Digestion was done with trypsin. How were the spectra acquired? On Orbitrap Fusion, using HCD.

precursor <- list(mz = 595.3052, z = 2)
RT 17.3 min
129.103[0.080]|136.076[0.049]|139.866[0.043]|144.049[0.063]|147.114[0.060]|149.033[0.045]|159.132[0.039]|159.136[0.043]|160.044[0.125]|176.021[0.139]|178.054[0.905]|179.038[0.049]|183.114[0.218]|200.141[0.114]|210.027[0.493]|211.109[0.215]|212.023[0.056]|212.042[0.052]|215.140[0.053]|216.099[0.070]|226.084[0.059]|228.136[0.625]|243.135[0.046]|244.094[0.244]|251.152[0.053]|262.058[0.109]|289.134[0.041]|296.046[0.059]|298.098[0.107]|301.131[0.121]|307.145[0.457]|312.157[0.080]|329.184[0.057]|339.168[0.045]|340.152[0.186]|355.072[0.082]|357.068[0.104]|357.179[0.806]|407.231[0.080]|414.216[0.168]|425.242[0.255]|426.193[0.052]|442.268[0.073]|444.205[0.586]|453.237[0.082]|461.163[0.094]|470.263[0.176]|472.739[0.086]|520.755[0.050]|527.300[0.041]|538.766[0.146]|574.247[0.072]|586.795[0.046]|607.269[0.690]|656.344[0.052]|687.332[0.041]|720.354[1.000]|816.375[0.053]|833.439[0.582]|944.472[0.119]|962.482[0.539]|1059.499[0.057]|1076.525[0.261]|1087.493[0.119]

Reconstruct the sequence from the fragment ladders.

The precursor ion at m/z 595.3052 carries charge 2+, so its neutral mass is 1188.596 Da.

y-ion ladder, read starting at the C-terminus, from H2O plus a proton (19.018):
y1 147.114: +128.096 = K
y2 307.145: +160.031 = C(+57.02)
y3 444.205: +137.060 = H
y4 607.269: +163.064 = Y
y5 720.354: +113.085 = L/I
y6 833.439: +113.085 = L/I
y7 962.482: +129.043 = E
y8 1076.525: +114.043 = N
Subtracting the last y ion from MH+: 113.08 = L/I

b ladder, read from the N-terminal end, beginning with a proton (1.007):
b2 228.136: +227.129 = possibly A + R, or L/I + N, or Q + V
b3 357.179: +129.043 = E
b4 470.263: +113.084 = L/I

With a calculated mass of 1188.596 Da, LNEIIYHC(+57.02)K is the matched peptide. The steps do not tell L from I, so the letters chosen there are not shown by the ladders.

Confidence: firm, 99%
Peak labels:
- 129.10: y1-H2O
- 136.08: imm. Y
- 147.11: y1
- 200.14: a2
- 211.11: b2-NH3
- 215.14: int(EI-CO)
- 216.10: int(NE-CO)
- 226.08: int(NE-H2O)
- 228.14: b2
- 243.14: int(EI)
- 244.09: int(NE)
- 289.13: y2-H2O
- 298.10: int(HC(+57.02))
- 301.13: int(YH)
- 307.15: y2
- 329.18: a3
- 339.17: b3-H2O
- 340.15: b3-NH3
- 357.18: b3
- 414.22: int(IYH)
- 426.19: y3-H2O
- 442.27: a4
- 444.21: y3
- 453.24: b4-NH3
- 461.16: int(YHC(+57.02))
- 470.26: b4
- 472.74: y7-H2O++
- 527.30: int(IIYH)
- 538.77: y8++
- 574.25: int(IYHC(+57.02))
- 586.80: precursor-NH3++
- 607.27: y4
- 720.35: y5
- 833.44: y6
- 944.47: y7-H2O
- 962.48: y7
- 1059.50: y8-NH3
- 1076.53: y8